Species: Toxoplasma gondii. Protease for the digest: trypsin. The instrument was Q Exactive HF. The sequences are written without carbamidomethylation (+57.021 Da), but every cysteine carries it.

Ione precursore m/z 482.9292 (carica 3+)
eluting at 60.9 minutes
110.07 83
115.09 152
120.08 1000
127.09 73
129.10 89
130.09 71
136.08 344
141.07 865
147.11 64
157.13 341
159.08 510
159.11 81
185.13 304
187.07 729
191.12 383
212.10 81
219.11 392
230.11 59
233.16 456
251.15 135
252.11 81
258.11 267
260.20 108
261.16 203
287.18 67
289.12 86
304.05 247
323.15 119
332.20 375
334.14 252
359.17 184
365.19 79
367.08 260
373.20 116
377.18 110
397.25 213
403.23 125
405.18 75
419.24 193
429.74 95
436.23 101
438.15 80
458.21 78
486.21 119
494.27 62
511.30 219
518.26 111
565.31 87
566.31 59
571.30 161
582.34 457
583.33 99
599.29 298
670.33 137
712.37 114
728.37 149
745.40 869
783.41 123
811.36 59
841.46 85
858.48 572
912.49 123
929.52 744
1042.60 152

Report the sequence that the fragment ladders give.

With m/z 482.9292 and charge 3+, the precursor has a neutral mass of 1445.766 Da.

The y series is read from the C-terminus and starts from water plus a proton (19.018):
y1 147.11: +128.09 = K
y2 260.20: +113.09 = L/I
y3 397.25: +137.05 = H
y4 511.30: +114.05 = N
y5 582.34: +71.04 = A
y6 745.40: +163.06 = Y
y7 858.48: +113.08 = L/I
y8 929.52: +71.04 = A
y9 1042.60: +113.08 = L/I
Step from the last y ion to MH+: 404.17 = a gap, not read here

b ladder from the N-terminus, baseline proton = 1.007:
b? 187.07: +186.06 = maybe W, or A + D, or E + G; order not shown
b? 258.11: +71.04 = A
b? 405.18: +147.07 = F
b? 518.26: +113.08 = L/I

Reading, N- to C-terminus: <186.06>AFLALYANHLK (unresolved stretches are given as masses). Any L could be I.

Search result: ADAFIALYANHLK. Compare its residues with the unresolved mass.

Gap 186.06 -> AD (186.064)
Calculated mass 1445.767 Da; observed 1445.766 Da.

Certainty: 99%
Peak annotations: Imm-H (110.07); Imm-F (120.08); y1-H2O (129.10); y1-NH3 (130.09); Imm-Y (136.08); y1 (147.11); internal IA-CO (157.13); a2 (159.08); internal IA (185.13); b2 (187.07); internal AF-CO (191.12); internal AF (219.11); a3 (230.11); internal FI-CO (233.16); internal HL (251.15); internal NH (252.11); b3 (258.11); y2 (260.20); internal FI (261.16); internal ANH (323.15); internal AFI (332.20); internal DAF (334.14); internal NHL (365.19); y6++ (373.20); a4 (377.18); y3 (397.25); internal AFIA (403.23); b4 (405.18); y7++ (429.74); internal ANHL (436.23); internal YANH (486.21); y4-NH3 (494.27); y4 (511.30); b5 (518.26); y5-NH3 (565.31); y5 (582.34); y6-NH3 (728.37); y6 (745.40); y7-NH3 (841.46); y7 (858.48); y8-NH3 (912.49); y8 (929.52); y9 (1042.60)